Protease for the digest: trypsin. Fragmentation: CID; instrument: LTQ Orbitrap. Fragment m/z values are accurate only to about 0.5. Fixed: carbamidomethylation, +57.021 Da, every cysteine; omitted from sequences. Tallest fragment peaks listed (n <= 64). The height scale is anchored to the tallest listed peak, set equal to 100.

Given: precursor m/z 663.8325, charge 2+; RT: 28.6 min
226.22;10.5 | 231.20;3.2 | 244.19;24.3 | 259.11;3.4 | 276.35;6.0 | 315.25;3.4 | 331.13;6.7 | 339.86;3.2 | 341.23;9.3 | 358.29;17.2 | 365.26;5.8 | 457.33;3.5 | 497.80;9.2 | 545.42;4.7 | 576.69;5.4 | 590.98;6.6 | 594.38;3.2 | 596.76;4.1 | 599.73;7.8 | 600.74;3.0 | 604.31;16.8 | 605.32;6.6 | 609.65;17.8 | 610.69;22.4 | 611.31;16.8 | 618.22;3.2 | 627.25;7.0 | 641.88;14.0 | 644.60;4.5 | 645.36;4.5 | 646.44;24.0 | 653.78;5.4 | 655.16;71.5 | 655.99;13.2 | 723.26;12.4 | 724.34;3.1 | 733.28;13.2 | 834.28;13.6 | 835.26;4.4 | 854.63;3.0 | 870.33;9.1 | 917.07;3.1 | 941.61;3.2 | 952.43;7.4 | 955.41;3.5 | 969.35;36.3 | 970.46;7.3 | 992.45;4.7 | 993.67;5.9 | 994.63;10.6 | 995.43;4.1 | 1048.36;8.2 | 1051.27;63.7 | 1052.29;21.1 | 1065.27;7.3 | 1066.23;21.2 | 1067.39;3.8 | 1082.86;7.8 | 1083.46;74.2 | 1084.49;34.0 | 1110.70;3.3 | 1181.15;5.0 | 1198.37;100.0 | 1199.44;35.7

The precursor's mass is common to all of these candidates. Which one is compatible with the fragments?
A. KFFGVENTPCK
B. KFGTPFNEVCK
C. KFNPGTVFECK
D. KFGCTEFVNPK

Choice D, KFGCTEFVNPK.

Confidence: secure
Ion assignments:
  226.22 y(2)-H2O
  244.19 y(2)
  259.11 b(2)-NH3
  315.25 b(3)-H2O
  341.23 y(3)-NH3
  358.29 y(3)
  457.33 y(4)
  497.80 y(8)^2
  594.38 b(5)
  599.73 y(10)^2
  604.31 y(5)
  605.32 y(5) iso1
  655.16 p-H2O^2
  723.26 b(6)
  724.34 b(6) iso1
  733.28 y(6)
  834.28 y(7)
  835.26 y(7) iso1
  870.33 b(7)
  952.43 b(8)-NH3
  969.35 b(8)
  970.46 b(8) iso1
  994.63 y(8)
  1051.27 y(9)
  1052.29 y(9) iso1
  1083.46 b(9)
  1084.49 b(9) iso1
  1198.37 y(10)
  1199.44 y(10) iso1